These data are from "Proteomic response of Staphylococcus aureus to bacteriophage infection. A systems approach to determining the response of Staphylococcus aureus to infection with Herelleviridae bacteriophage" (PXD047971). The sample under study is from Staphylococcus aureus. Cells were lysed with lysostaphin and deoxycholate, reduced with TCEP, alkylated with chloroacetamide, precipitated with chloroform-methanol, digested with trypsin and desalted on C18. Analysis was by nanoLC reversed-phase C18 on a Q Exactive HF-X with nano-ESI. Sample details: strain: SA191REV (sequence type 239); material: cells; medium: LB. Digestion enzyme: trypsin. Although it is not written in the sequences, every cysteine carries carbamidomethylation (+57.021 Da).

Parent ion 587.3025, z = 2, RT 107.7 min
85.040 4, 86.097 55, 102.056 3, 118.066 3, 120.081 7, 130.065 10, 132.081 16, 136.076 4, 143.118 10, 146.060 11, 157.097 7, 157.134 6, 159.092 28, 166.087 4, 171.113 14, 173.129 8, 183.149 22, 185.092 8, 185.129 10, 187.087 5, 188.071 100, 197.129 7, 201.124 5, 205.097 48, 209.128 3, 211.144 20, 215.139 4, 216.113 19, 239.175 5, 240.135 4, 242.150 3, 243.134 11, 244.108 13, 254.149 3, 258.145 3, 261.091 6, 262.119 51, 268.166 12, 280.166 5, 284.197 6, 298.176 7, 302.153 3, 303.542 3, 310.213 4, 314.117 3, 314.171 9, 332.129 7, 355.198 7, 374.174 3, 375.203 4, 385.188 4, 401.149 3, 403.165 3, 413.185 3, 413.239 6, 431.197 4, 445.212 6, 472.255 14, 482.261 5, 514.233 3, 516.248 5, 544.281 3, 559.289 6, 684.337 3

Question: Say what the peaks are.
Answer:
imm(L/I): 86.097
imm(E): 102.056
a2+: 143.118
imm(W): 159.092
b2+: 171.113
y1-H2O+: 187.087
y1+: 205.097
y2-H2O+: 244.108
y2+: 262.119
int. PLG: 268.166
int. SPL-H2O: 280.166
b3+: 284.197
int. SPL: 298.176
int. EMA-H2O: 314.117
int. AIE: 314.171
int. EMA: 332.129
int. SPLG: 355.198
int. IEM: 374.174
y3+: 375.203
b4+: 413.239
int. AIEM: 445.212
y4+: 472.255
b5+: 544.281
y5+: 559.289
b7-H2O+: 684.337

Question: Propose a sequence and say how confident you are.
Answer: VAIEMASPLGW
Conf.: 99%

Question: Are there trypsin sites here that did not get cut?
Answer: Missed sites: 0.

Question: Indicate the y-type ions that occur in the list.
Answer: y1, y2, y3, y4 and y5.

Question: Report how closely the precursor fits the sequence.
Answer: Referenced to the computed m/z of 587.3023, the error is +0.4 ppm.